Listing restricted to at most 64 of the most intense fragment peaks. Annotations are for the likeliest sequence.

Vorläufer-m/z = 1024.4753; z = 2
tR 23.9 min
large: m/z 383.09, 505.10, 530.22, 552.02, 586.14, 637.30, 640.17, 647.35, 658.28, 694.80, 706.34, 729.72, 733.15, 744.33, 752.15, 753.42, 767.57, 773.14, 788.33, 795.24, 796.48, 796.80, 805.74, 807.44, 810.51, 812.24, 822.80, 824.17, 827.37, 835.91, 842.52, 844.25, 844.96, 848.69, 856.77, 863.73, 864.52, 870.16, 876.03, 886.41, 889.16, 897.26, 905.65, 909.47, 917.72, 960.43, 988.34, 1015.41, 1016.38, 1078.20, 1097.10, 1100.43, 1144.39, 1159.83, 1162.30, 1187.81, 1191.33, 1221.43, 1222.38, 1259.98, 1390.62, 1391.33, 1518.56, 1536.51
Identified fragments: 827.37 is b_8 | 886.41 is y_8 | 658.28 is y_6 | 1518.56 is b_15 | 1015.41 is p-H2O^2+ | 530.22 is y_4 | 960.43 is y_18^2+ | 1390.62 is b_13 | 1221.43 is y_11
Shortlist:
- KGQAQAQDYGDIDGAPEER, probability 90%
Modified residues: none | Theoretical neutral mass: 2046.9243 Da | Error: +5.7 ppm | Share of listed intensity explained: 16% | Cleavages seen: 5 of 18

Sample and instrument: Surface-seawater microbial communities were sampled at five major sites along a tropical Pacific transect running from iron-limited to nitrogen-limited waters, alongside nutrient-addition bioassays and fluorescence measurements. The metaproteomes, focused on Prochlorococcus nutrient-stress and photosystem proteins, were compared across the iron-to-nitrogen limitation transition. Enzymatic digestion was performed using trypsin. Spectrometer: Orbitrap Fusion. Fragment masses are of low resolution, good to about 0.5 m/z.